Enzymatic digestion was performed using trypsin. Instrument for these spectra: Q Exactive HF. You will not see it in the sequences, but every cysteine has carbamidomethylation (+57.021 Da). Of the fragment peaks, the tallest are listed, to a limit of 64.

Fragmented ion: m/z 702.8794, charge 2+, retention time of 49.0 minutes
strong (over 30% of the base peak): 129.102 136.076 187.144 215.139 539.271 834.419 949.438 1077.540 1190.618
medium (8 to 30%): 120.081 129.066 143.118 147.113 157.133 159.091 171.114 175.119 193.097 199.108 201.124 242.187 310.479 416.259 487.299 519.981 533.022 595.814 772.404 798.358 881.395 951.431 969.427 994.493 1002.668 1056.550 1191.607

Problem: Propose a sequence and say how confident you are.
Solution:
#1 TILKDMSEAGLAR [firm]

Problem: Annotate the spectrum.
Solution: int(AG) at 129.066 | int(GL-CO) at 143.118 | int(GL) at 171.114 | y1 at 175.119 | a2 at 187.144 | b2 at 215.139 | int(LK) at 242.187 | y4 at 416.259 | y5 at 487.299 | y10(2+) at 539.271 | y11(2+) at 595.814 | y8 at 834.419 | y9 at 949.438 | y10 at 1077.540 | y11 at 1190.618

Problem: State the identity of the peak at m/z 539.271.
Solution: The peak at m/z 539.271 is the ion y10(2+), which here means the last 10 residues (KDMSEAGLAR), charge 2+.